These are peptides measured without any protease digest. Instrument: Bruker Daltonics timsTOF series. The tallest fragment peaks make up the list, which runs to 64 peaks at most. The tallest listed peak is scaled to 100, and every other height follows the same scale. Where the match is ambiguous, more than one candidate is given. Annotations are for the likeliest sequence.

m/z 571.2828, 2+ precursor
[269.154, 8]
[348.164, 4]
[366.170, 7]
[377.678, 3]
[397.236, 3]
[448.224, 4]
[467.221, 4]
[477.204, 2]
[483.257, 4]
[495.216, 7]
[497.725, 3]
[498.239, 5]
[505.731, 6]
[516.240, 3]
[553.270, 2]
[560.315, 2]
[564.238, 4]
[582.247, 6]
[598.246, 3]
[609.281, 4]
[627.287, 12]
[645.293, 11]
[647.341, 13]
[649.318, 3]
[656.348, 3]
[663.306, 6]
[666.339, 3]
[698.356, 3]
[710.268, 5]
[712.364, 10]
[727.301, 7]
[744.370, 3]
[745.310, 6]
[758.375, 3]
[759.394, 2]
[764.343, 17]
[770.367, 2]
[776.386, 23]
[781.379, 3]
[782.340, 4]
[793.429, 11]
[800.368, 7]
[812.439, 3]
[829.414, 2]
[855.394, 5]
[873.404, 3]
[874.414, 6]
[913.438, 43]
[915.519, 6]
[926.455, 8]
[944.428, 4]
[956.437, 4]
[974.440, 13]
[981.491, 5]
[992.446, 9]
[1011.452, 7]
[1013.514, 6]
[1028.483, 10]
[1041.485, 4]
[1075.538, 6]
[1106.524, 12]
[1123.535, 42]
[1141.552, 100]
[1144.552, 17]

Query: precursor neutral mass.
M = (m/z − 1.00728) × 2 = 1140.551 Da.

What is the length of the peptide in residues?
Residue count: 9.

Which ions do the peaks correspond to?
269.154 (y2 +HL), 560.315 (y4 +YK), 647.341 (y5 +S), 776.386 (y6 +E), 913.438 (y7 +H), 366.170 (b3 +EVH), 495.216 (b4 +E), 582.247 (b5 +S), 745.310 (b6 +Y), 873.404 (b7 +K), 505.731 (b8^2+ +H), 758.375 (y6-H2O), 448.224 (y7-H2O^2+), 498.239 (y8-NH3^2+), 348.164 (b3-H2O), 477.204 (b4-H2O), 564.238 (b5-H2O), 727.301 (b6-H2O), 855.394 (b7-H2O), 992.446 (b8-H2O), 467.221 (a4), 1141.552 (precursor)

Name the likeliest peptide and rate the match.
* EVHESYKHL (99%)